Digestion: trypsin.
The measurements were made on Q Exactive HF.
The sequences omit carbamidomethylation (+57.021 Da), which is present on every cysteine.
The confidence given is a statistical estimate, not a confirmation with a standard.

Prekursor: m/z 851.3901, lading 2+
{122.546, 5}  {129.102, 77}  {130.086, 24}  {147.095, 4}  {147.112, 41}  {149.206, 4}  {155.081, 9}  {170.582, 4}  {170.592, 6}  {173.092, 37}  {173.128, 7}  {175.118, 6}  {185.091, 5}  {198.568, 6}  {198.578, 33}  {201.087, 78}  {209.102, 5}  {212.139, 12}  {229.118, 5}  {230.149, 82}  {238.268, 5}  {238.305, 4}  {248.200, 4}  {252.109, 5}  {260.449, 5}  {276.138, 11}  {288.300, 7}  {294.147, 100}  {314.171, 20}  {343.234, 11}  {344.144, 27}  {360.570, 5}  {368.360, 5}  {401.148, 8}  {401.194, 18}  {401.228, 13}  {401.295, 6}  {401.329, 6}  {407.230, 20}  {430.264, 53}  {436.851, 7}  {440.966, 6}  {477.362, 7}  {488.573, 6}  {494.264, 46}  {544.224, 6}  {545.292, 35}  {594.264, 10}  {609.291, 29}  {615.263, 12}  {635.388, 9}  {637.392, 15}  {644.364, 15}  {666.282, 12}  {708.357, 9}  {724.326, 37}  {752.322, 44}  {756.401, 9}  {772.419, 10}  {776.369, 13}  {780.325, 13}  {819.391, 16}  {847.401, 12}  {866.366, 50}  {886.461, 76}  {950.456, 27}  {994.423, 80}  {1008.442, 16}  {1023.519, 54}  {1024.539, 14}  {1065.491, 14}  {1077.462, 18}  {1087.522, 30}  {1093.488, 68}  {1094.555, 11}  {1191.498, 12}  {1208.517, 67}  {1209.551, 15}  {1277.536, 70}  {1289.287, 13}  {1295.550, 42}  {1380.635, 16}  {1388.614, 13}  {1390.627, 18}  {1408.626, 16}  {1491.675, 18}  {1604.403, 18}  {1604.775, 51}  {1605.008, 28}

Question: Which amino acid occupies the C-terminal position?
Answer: Lysine, i.e. K.

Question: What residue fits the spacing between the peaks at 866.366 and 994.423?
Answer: Between the peaks lies a gap of 128.057, matching glutamine (Q), for which the residue mass is 128.059.

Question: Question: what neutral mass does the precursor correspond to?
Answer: (m/z − 1.00728) × 2 = 1700.766 Da.

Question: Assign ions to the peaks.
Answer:
147.112: y1
294.147: y2
407.230: y3
494.264: y4
609.291: y5
708.357: y6
950.456: y8
1087.522: y9
1388.614: y12
201.087: b2
314.171: b3
544.224: b5
615.263: b6
752.322: b7
866.366: b8
994.423: b9
1093.488: b10
1208.517: b11
1295.550: b12
1408.626: b13
129.102: y1-H2O
130.086: y1-NH3
230.149: y2-CH4SO
276.138: y2-H2O
343.234: y3-CH4SO
430.264: y4-CH4SO
545.292: y5-CH4SO
644.364: y6-CH4SO
772.419: y7-CH4SO
819.391: y7-NH3
886.461: y8-CH4SO
1023.519: y9-CH4SO
1094.555: y10-CH4SO
1191.498: b11-NH3
1277.536: b12-H2O
1390.627: b13-H2O
1491.675: b14-CH4SO
173.092: a2
724.326: a7
1065.491: a10
1380.635: a13
209.102: int(AH)
229.118: int(LD)
252.109: int(HN)
344.144: int(LDD)

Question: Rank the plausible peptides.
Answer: AELDDAHNQVDSIM(+15.99)K - 99%